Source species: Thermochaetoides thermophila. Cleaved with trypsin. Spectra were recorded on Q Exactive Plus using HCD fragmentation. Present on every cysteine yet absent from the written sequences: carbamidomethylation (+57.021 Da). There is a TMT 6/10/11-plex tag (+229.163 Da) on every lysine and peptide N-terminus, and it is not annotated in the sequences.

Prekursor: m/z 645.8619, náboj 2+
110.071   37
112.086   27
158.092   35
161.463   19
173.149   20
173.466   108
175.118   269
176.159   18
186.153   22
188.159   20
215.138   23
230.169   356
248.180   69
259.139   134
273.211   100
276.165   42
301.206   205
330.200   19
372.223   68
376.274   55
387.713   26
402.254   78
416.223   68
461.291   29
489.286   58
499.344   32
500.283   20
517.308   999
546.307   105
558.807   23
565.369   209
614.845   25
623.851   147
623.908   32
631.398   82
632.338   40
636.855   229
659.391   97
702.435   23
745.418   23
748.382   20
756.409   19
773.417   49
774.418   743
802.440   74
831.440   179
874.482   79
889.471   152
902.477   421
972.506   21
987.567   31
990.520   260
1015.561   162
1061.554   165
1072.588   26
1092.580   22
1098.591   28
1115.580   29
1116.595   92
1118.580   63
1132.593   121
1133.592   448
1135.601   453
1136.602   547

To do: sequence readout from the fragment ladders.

The precursor at m/z 645.8619, charge 2+, has a neutral mass of 1289.709 Da.

Start at 19.018 (water plus a proton) and follow the y series from the C-terminus:
y1 175.118: +156.100 = R
y2 276.165: +101.047 = T
y(n) 517.308: +241.143 = a gap (could be L/I + Q, in either order)
y(n) 632.338: +115.030 = a mass that would fit D
y(n) 745.418: +113.080 = L/I
y(n) 802.440: +57.022 = G
y(n) 889.471: +87.031 = S
y(n) 990.520: +101.049 = T
From the last y ion up to MH+: 300.20 = A with the terminal +229.16

Starting from a proton (1.007), the b series reads from the N-terminus:
b1 301.206: +300.199 = A with the terminal +229.16
b2 402.254: +101.048 = T
b3 489.286: +87.032 = S
b4 546.307: +57.021 = G
b5 659.391: +113.084 = L/I
b6 774.418: +115.027 = a mass that would fit D
b7 831.440: +57.022 = G
b8 902.477: +71.037 = A
b9 1015.561: +113.084 = L/I
Interval from the last b ion to the full peptide (MH+ less H2O): 257.14 = a gap (could be R + T, in either order)

What the steps support is ATSGL<gap 115.027>GALTR; they leave the rest open. Read L as L or I.

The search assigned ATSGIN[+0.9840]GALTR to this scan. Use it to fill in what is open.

N[+0.9840] weighs 115.027, for the gap of 115.027.
The whole peptide comes to 1289.714 Da, against 1289.709 measured.

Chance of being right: 99%
Identified fragments: 175.118 -> y1 | 276.165 -> y2 | 517.308 -> y5 | 632.338 -> y6 | 745.418 -> y7 | 802.440 -> y8 | 889.471 -> y9 | 990.520 -> y10 | 301.206 -> b1 | 402.254 -> b2 | 489.286 -> b3 | 546.307 -> b4 | 659.391 -> b5 | 774.418 -> b6 | 831.440 -> b7 | 902.477 -> b8 | 1015.561 -> b9 | 158.092 -> y1-NH3 | 259.139 -> y2-NH3 | 372.223 -> y3-NH3 | 500.283 -> y5-NH3 | 972.506 -> y10-H2O | 756.409 -> b6-H2O | 1098.591 -> b10-H2O | 273.211 -> a1 | 461.291 -> a3 | 631.398 -> a5 | 874.482 -> a8 | 987.567 -> a9 | 636.855 -> precursor-H2O²⁺ | 215.138 -> internal LT | 112.086 -> imm R-NH3 | 230.169 -> cleaved tag